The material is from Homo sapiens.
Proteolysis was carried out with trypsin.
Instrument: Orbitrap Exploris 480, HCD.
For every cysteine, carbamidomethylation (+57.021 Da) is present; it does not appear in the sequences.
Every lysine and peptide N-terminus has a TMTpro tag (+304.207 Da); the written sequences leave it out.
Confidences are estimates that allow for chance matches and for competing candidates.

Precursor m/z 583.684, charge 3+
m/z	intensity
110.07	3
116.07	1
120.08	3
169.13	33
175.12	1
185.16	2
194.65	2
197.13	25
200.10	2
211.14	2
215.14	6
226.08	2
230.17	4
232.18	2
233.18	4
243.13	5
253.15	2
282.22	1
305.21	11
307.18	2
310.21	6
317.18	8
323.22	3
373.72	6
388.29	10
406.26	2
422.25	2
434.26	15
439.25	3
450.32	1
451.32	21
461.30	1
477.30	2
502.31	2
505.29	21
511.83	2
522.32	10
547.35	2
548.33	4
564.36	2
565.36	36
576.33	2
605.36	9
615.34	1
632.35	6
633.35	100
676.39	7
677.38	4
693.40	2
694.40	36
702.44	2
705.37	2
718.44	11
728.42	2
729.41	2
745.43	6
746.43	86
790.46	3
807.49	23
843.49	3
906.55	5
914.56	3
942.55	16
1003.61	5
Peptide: EAQLPVIENK
Posterior probability: 0.99
Elemental formula: C66[13C]14H135N15[15N]4O23; Monoisotopic mass: 1748.0329 Da; Matched intensity: 85%; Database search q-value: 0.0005; Organism: Homo sapiens; Residues whose order the peaks leave open: none
Peak annotations: int. PV-CO at 169.13 | int. PV at 197.13 | int. AQ at 200.10 | int. LP at 211.14 | int. IE-CO at 215.14 | int. IE at 243.13 | intact tag at 305.21 | int. LPV at 310.21 | a1+ at 406.26 | b1+ at 434.26 | int. PVIE at 439.25 | y1+ at 451.32 | a2+ at 477.30 | y6++ at 502.31 | b2+ at 505.29 | y2-H2O+ at 547.35 | y2-NH3+ at 548.33 | y2+ at 565.36 | a3+ at 605.36 | b3-H2O+ at 615.34 | b3+ at 633.35 | y3-H2O+ at 676.39 | y3-NH3+ at 677.38 | y3+ at 694.40 | a4+ at 718.44 | b4-H2O+ at 728.42 | b4-NH3+ at 729.41 | b4+ at 746.43 | y4-NH3+ at 790.46 | y4+ at 807.49 | b5+ at 843.49 | y5+ at 906.55 | a6+ at 914.56 | b6+ at 942.55 | y6+ at 1003.61